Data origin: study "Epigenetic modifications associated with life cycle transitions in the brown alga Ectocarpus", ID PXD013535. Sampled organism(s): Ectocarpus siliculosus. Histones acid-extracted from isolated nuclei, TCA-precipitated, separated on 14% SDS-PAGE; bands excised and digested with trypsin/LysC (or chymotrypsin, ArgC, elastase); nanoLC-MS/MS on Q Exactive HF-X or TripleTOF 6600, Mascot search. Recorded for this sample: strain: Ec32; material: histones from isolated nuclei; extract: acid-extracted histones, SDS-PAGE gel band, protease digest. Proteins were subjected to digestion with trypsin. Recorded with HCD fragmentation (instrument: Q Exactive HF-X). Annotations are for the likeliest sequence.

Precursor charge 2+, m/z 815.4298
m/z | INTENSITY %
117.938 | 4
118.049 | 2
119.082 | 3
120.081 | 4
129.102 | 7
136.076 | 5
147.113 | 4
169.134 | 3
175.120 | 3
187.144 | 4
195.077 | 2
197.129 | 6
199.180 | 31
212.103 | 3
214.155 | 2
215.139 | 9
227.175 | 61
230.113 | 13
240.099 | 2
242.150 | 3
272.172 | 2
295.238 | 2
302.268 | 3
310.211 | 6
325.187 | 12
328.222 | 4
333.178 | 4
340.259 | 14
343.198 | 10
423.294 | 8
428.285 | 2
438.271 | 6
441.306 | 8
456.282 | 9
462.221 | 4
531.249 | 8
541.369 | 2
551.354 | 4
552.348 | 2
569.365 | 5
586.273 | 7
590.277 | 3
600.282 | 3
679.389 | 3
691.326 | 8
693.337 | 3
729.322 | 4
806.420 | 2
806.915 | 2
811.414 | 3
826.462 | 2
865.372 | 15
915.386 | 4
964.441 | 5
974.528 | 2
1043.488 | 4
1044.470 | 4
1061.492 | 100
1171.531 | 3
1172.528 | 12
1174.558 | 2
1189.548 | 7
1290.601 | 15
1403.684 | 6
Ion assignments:
  1061.492 y9
  227.175 b2
  199.180 a2
  865.372 y7
  1290.601 y11
  340.259 b3
  230.113 internal-TQ
  1172.528 y10-NH3
  325.187 internal-QPV
  343.198 internal-LTQ
  456.282 internal-LLTQ
  215.139 internal-LT
  531.249 y9²⁺
  441.306 b4
  423.294 b4-H2O
  691.326 y6
  586.273 y10-H2O²⁺
  1189.548 y10
  129.102 y1-H2O
  197.129 internal-PV
  1403.684 y12
  310.211 internal-LLT-H2O
  964.441 y8
  569.365 b5
  551.354 b5-H2O
  729.322 internal-PVC(pam)TQE
  147.113 y1
  333.178 y3
  328.222 internal-LLT
  187.144 internal-LT-CO
  1044.470 y9-NH3
  1043.488 y9-H2O
  462.221 y4
  1171.531 y10-H2O
  693.337 y12-H2O²⁺
  590.277 y5
  600.282 internal-PVC(pam)TQ
  169.134 internal-PV-CO
  212.103 internal-TQ-H2O
  806.915 p-NH3²⁺
  541.369 a5
  806.420 p-H2O²⁺
Best candidate: ILLTQPVC(pam)TQEGEK (prob. 0.90)
Mods: propionamide on C8
Molecular formula: C70H120N18O24S
Mass error: +0.4 ppm
Intensity explained: 87%
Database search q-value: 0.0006
Protein match: protein-synthesizing GTPase (EIF2S3, D8LMY1)
Location: 403-416
Organism: Ectocarpus siliculosus